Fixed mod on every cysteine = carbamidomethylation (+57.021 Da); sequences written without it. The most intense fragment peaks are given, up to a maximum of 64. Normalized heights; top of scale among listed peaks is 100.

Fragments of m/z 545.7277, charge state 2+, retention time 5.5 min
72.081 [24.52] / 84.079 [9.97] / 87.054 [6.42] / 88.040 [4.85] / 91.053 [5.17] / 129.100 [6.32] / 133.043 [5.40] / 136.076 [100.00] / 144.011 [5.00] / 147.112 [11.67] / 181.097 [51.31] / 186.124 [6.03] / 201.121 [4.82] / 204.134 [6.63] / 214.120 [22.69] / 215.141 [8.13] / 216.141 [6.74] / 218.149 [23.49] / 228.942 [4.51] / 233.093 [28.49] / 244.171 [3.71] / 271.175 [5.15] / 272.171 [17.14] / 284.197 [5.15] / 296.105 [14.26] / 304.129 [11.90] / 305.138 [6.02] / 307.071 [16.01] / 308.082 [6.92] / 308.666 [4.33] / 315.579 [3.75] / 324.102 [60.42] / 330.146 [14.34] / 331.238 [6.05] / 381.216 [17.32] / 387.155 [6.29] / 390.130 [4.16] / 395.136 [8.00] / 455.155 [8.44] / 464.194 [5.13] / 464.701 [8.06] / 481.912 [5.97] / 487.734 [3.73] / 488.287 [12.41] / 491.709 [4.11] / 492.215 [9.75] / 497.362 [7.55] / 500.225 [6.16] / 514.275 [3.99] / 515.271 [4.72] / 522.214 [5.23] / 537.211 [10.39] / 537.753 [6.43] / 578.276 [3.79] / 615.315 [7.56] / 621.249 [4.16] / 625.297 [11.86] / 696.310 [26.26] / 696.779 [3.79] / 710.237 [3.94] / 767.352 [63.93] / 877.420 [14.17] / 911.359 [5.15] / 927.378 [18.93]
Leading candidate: YCAAEDYAK (firm, 99%)
PTMs: only the fixed ones
Calculated mass: 1089.4437 Da
Share of listed intensity explained: 48%
Backbone bonds with an ion: 6 of 8
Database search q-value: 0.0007
Protein match: Fibronectin type-II domain-containing protein (LOC100070087, A0A3Q2HNU3)
Position in protein: 80-88
Species: Equus caballus
Precursor neutral mass: 1089.441 Da
Residues whose order the peaks leave open: A4-D6
Ion assignments: y1 at 147.112, y2 at 218.149, y3 at 381.216, y6 at 696.310, y7 at 767.352, y8 at 927.378, y8++ at 464.194, b2 at 324.102, b3 at 395.136, b6 at 710.237, y1-H2O at 129.100, y2-NH3 at 201.121, a2 at 296.105, precursor-NH3++ at 537.211, imm K-NH3 at 84.079, imm D at 88.040, imm C(cam) at 133.043, imm Y at 136.076

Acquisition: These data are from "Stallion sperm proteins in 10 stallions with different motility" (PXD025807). Species of origin: Equus caballus. Experimental condition: material: spermatozoa; method: reversed-phase UHPLC, positive ESI, Q-TOF, auto MS/MS, label-free. Digestion was done with trypsin. Fragmentation mode: CID.